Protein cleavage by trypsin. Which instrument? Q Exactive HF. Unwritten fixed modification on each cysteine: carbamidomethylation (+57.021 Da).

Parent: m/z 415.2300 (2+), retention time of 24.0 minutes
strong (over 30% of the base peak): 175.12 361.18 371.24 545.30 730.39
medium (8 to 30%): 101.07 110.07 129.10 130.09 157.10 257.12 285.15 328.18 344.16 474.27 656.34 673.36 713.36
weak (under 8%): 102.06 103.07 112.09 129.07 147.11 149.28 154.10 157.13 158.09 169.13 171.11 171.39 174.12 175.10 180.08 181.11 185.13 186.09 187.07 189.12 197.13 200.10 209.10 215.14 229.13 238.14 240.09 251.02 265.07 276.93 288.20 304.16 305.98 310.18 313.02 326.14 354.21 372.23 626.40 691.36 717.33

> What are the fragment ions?
101.07 = Imm-Q, 102.06 = Imm-E, 112.09 = Imm-R-NH3, 129.10 = a2+, 157.10 = b2+, 157.13 = int. AL-CO, 158.09 = y1-NH3+, 171.11 = int. LG, 175.12 = y1+, 185.13 = int. AL, 186.09 = int. GQ, 187.07 = int. GE, 200.10 = int. QA, 229.13 = y4-NH3++, 257.12 = int. GQA, 285.15 = b3+, 304.16 = y2+, 328.18 = y6-H2O++, 344.16 = y3-NH3+, 361.18 = y3+, 474.27 = y4+, 545.30 = y5+, 656.34 = y6-NH3+, 673.36 = y6+, 713.36 = y7-NH3+, 730.39 = y7+

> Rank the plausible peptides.
- VGQALGER, 99%

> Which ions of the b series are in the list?
b2 and b3.

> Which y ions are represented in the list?
y1, y2, y3, y4, y5, y6 and y7.